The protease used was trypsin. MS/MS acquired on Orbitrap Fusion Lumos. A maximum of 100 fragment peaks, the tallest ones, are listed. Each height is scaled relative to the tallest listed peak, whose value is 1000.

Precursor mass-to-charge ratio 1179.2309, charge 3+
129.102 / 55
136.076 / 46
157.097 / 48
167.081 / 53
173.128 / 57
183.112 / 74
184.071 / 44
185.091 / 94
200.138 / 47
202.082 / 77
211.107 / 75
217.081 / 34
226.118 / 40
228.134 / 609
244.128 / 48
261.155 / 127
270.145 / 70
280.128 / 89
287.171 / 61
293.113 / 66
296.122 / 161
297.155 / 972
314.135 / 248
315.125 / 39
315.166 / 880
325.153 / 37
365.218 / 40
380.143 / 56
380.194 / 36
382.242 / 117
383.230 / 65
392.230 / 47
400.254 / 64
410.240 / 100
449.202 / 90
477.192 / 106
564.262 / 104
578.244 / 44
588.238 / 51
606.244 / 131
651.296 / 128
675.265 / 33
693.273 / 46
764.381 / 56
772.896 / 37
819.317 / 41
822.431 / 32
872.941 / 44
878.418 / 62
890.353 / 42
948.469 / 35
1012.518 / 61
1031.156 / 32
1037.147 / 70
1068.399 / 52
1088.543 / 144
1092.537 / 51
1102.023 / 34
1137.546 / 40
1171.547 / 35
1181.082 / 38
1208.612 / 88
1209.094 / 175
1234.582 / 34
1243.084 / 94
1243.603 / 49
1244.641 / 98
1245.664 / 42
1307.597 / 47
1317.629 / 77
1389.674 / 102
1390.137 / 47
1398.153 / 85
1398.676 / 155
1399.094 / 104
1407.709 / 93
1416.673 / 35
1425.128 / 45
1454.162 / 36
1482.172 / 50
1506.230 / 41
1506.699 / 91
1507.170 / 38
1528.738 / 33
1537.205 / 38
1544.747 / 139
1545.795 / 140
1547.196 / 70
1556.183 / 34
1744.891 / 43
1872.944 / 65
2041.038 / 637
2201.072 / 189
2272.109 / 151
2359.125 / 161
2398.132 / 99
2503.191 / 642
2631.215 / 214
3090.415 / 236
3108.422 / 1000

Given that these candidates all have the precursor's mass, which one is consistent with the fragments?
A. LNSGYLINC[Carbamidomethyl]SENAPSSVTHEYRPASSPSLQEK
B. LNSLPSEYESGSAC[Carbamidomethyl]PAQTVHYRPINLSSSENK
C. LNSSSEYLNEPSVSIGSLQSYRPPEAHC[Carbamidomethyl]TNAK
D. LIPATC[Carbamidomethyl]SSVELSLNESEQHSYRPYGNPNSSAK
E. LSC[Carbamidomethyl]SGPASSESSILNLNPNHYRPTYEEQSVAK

B (LNSLPSEYESGSAC[Carbamidomethyl]PAQTVHYRPINLSSSENK). Totals of matched b and y ions: 2 for A, 22 for B, 3 for C, 0 for D and 1 for E.

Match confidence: 0.99
Labelled peaks: y1-H2O 129.102; imm Y 136.076; int(PS-CO) 157.097; int(PS-H2O) 167.081; int(NS-H2O) 184.071; int(PS) 185.091; a2 200.138; int(NS) 202.082; b2-NH3 211.107; int(SE) 217.081; b2 228.134; y2-NH3 244.128; y2 261.155; a3 287.171; int(EY) 293.113; int(PSE-H2O) 296.122; b3-H2O 297.155; int(PSE) 314.135; b3 315.166; int(SEY) 380.143; b4-H2O 410.240; y5 564.262; y6 651.296; int(PSEYES) 693.273; y7 764.381; y13++ 772.896; y14++ 822.431; y15++ 872.941; y8 878.418; y18-NH3++ 1012.518; y10 1088.543; y19-NH3++ 1092.537; y21-NH3++ 1171.547; y23-H2O++ 1243.084; y11 1244.641; y25++ 1398.153; y12 1407.709; y26-NH3++ 1454.162; y15 1744.891; y16 1872.944; y18 2041.038; y19 2201.072; y20 2272.109; y21 2359.125; y22-H2O 2398.132; y23 2503.191; y28-H2O 3090.415; y28 3108.422